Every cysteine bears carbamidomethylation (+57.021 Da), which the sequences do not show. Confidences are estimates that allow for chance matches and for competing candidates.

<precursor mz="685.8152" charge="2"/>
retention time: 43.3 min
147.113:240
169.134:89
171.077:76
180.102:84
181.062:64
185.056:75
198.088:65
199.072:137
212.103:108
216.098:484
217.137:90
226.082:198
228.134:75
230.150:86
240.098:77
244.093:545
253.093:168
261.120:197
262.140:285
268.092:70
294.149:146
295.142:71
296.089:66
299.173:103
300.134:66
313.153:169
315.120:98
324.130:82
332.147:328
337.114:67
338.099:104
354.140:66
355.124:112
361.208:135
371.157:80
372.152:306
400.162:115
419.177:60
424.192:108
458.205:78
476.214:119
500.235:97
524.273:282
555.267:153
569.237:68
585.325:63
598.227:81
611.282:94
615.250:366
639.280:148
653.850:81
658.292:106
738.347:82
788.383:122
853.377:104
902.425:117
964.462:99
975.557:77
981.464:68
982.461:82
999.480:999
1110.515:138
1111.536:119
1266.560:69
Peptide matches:
1) NEQPNTYYVDK (near certain, 99%)
Modifications: none
Formula: C60H87N15O22
Calculated mass: 1369.6150 Da
Precursor error: +0.6 ppm
Explained intensity: 54%
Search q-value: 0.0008
Precursor neutral mass: 1369.616 Da
Order not fixed by the main ion series: N1-E2, T6-Y7
What each peak is: 147.113 = y1, 212.103 = internal PN, 216.098 = a2, 226.082 = b2-18, 244.093 = b2, 262.140 = y2, 295.142 = internal PNT-18, 313.153 = internal PNT, 354.140 = b3-18, 355.124 = b3-17, 361.208 = y3, 372.152 = b3, 476.214 = internal PNTY, 524.273 = y4, 555.267 = y9-18(2+), 639.280 = internal PNTYY, 738.347 = internal PNTYYV, 788.383 = y6, 902.425 = y7, 981.464 = y8-18, 982.461 = y8-17, 999.480 = y8, 1110.515 = y9-17

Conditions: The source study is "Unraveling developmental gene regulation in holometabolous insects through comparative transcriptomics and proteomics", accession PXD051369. The sample comes from Bombyx mori. The sample: material: whole animal; time: egg, freshly laid (white); stage: egg. Digest: trypsin. The spectra come from Orbitrap Exploris 480, and fragmentation was by HCD.